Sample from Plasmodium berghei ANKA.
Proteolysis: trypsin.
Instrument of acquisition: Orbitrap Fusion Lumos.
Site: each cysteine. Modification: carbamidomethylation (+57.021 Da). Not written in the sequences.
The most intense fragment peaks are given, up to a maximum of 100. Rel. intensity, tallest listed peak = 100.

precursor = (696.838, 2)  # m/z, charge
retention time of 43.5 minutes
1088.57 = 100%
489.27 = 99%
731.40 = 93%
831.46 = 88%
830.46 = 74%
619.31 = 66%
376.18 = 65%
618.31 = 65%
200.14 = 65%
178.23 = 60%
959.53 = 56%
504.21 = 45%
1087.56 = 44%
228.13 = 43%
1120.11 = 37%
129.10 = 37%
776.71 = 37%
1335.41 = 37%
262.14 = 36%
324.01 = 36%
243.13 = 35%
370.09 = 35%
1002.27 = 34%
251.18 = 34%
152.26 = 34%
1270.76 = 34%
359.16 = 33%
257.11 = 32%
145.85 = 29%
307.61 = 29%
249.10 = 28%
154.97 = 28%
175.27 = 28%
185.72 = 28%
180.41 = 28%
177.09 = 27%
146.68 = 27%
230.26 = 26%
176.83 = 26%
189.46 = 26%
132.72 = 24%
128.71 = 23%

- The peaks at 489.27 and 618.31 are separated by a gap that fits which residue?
  gap=129.04; residue=glutamate (E); residue mass=129.04

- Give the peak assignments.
  262.14  y2
376.18  y3
489.27  y4
618.31  y5
731.40  y6
830.46  y7
1087.56  y9
129.10  y1-H2O
359.16  y3-NH3
504.21  int M(ox)EQV

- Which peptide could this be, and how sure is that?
  ASM(ox)EQVIELNDK [very strong, 99%]

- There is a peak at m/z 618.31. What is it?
  m/z: 618.31 | Ion: y5 | Description: the last 5 residues (ELNDK), charge 1+

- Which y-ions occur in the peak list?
  y2, y3, y4, y5, y6, y7 and y9.

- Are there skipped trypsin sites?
  There are none.

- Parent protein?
  LCCL domain-containing protein (PBANKA_1300700, A0A509API0), residues 518 to 529.